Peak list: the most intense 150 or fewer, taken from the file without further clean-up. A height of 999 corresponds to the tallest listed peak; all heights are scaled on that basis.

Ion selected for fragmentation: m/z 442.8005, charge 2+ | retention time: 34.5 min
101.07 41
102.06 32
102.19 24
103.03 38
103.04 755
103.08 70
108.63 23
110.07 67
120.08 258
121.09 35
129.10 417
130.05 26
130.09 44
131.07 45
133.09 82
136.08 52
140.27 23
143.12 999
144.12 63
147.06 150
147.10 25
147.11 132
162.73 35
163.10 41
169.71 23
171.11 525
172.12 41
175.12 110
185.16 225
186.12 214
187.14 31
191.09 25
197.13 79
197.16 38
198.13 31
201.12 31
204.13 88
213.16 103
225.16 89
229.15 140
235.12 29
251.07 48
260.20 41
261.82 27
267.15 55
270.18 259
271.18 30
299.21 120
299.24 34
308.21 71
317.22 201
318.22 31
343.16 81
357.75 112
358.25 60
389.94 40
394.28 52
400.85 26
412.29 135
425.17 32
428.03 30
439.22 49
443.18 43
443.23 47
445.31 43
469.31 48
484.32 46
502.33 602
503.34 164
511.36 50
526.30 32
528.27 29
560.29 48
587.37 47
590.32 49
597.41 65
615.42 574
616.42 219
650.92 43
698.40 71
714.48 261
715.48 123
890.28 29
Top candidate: GLVLGKLGK (firm)
Mods: none
Calculated mass: 883.5855 Da
Error: +1.1 ppm
Explained intensity: 60%
Cleavages seen: 7 of 8
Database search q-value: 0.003
Protein's organism: Homo sapiens
Measured neutral mass: 883.586 Da
Order taken from the database: G1-L2
Ions assigned: 147.11 = y1 +K | 204.13 = y2 +G | 317.22 = y3 +L | 445.31 = y4 +K | 502.33 = y5 +G | 615.42 = y6 +L | 308.21 = y6++ | 714.48 = y7 +V | 357.75 = y7++ | 171.11 = b2 +GL | 270.18 = b3 +V | 129.10 = y1-H2O | 130.09 = y1-NH3 | 186.12 = y2-H2O | 299.21 = y3-H2O | 143.12 = a2 | 185.16 = int LV-CO | 213.16 = int LV | 412.29 = int LGKL | 144.12 = a2 isotope | 172.12 = b2 isotope | 318.22 = y3 isotope | 358.25 = y7++ isotope | 503.34 = y5 isotope | 616.42 = y6 isotope

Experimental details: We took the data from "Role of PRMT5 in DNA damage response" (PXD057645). Source species: Homo sapiens. Recorded for this sample: treatment: untreated. Digest: trypsin. Note that the data were acquired on Orbitrap Exploris 240 with HCD fragmentation.